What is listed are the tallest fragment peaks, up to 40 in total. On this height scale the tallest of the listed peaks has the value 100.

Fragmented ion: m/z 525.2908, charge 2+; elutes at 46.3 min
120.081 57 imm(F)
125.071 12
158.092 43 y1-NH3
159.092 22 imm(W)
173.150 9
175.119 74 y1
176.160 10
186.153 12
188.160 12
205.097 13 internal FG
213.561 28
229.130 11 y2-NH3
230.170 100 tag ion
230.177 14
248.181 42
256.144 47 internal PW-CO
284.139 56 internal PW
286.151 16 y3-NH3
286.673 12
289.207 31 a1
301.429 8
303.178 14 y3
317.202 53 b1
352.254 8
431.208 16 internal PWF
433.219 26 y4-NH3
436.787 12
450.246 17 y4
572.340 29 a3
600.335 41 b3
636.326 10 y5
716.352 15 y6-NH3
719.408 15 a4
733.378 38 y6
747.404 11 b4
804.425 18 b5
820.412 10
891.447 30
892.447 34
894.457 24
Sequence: [TMT6plex]-SPWFGAR
Estimated confidence: 99%
Elemental formula: C47[13C]4H73N12[15N]O11
Precursor mass error: +1.3 ppm
Intensity explained: 74%
Stretches of unproven order: none

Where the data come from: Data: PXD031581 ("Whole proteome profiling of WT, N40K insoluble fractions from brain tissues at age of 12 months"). Species of origin: Mus musculus. Sample conditions: run type: fraction series; material: hippocampus; time: 12 months of age; extract: RIPA-insoluble fraction (8 M urea, 2% SDS); tmt mix: wild type and N40K transgenic; fraction: 25. Peptides were produced with trypsin as the protease. Acquisition: HCD on Q Exactive HF.